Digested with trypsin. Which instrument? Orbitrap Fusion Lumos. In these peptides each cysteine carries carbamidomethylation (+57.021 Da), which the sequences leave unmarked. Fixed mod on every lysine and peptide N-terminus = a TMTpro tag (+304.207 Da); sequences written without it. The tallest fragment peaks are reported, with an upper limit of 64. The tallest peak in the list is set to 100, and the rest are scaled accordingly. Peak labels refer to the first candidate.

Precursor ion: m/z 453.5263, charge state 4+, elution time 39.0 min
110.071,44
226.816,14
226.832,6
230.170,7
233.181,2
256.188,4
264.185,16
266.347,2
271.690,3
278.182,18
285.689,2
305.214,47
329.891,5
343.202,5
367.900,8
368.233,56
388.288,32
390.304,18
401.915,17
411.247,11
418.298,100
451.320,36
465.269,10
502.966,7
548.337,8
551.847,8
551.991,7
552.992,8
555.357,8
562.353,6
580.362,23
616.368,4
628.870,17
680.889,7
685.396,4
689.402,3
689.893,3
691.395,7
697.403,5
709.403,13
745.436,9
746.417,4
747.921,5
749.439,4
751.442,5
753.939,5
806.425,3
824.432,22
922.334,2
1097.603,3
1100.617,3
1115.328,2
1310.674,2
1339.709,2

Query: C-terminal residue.
Lysine [K].

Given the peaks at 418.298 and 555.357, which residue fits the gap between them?
gap=137.059; residue=histidine (H); residue mass=137.059

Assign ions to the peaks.
451.320 y1 +K, 580.362 y2 +E, 709.403 y3 +E, 824.432 y4 +D, 628.870 y5^2 +K, 697.403 y6^2 +H, 465.269 y6^3, 418.298 b1 +L, 555.357 b2 +H, 278.182 b2^2, 329.891 b3^3 +K, 551.847 b4^2 +D, 368.233 b4^3, 616.368 b5^2 +E, 411.247 b5^3, 680.889 b6^2 +E, 562.353 y2-H2O, 691.395 y3-H2O, 806.425 y4-H2O, 390.304 a1, 548.337 KD internal, 685.396 HKD internal, 110.071 imm. H, 305.214 cleaved tag

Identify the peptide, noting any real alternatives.
LHKDEEK, 99%

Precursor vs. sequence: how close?
Computed m/z 453.5265, giving -0.5 ppm error.

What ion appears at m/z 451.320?
The peak at m/z 451.320 comes from y1, that is, the last residue (K), charge 1+.

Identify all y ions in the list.
y1, y2, y3, y4, y5 and y6.